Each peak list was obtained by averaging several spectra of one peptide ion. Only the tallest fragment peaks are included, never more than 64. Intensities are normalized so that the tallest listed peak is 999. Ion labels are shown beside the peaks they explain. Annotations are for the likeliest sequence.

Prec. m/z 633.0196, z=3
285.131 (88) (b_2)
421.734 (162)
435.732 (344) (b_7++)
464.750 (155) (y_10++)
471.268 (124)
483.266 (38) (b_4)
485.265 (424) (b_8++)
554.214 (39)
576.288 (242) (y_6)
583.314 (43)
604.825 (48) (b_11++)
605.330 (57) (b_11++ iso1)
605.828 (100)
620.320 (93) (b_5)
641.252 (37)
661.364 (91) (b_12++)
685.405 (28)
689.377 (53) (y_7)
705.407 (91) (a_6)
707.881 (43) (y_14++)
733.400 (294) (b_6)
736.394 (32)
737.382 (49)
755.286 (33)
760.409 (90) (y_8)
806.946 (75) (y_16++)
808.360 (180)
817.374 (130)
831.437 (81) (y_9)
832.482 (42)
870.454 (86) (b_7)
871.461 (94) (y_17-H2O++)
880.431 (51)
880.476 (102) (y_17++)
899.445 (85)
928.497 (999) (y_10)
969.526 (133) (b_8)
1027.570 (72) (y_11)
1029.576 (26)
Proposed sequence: HFVVHLHVPAALPSSSAK - confident, 99%
Modifications: none | Calculated mass: 1896.0370 Da | Intensity explained: 77% | Bonds covered: 11 of 17

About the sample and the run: Material from Zea mays was analysed. Fragment ions were generated by CID.